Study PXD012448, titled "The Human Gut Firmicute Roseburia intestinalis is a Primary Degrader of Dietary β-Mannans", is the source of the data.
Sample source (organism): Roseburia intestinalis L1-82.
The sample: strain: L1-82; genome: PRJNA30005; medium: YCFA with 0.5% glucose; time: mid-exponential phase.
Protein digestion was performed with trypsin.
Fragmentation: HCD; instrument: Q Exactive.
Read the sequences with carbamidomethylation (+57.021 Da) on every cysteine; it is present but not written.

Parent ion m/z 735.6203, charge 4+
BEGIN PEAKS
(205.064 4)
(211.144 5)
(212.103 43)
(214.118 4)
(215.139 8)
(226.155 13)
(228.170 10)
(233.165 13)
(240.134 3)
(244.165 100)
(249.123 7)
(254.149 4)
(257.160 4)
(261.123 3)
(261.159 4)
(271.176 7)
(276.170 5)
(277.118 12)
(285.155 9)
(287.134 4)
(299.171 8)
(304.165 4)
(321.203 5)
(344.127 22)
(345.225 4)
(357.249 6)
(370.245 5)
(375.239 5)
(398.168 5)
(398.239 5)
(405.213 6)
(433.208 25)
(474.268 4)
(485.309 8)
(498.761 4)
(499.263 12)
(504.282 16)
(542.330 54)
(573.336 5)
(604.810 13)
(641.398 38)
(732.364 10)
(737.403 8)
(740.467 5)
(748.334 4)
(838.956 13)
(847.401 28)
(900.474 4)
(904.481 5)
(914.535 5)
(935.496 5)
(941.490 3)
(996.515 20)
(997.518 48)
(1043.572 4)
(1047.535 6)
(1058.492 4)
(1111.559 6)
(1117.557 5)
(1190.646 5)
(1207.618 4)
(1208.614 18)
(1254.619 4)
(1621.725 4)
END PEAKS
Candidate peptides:
1. VKFEPMDPNGEETFKFESSVVGGAIPK | 99%
Modified residues: none | From protein: Elongation factor G (fusA_2, A0AAQ2UI20) | Location: 522-548 | Precursor neutral mass: 2938.452 Da
What each peak is: 244.165 -> y2, 542.330 -> y6, 212.103 -> internal-PN, 641.398 -> y7, 847.401 -> b7, 344.127 -> internal-PMD, 504.282 -> b4, 226.155 -> y2-18, 277.118 -> internal-FE, 228.170 -> b2, 285.155 -> internal-VGGA, 485.309 -> y5, 299.171 -> internal-GGAI, 249.123 -> internal-TF, 405.213 -> internal-KFE, 357.249 -> y3, 375.239 -> b3, 914.535 -> y10, 1190.646 -> y12, 211.144 -> b2-17, 321.203 -> y7^2+, 740.467 -> y8, 398.168 -> internal-PNGE, 276.170 -> internal-KF, 214.118 -> internal-VGG, 1043.572 -> y11, 1621.725 -> b14, 1058.492 -> b9, 941.490 -> y18^2+
Likely interfering peptide: FLPNPYYVEGLR (2+), giving 261.159 -> b2, 345.225 -> y3, 474.268 -> y4, 573.336 -> y5, 996.515 -> y8, 1207.618 -> y10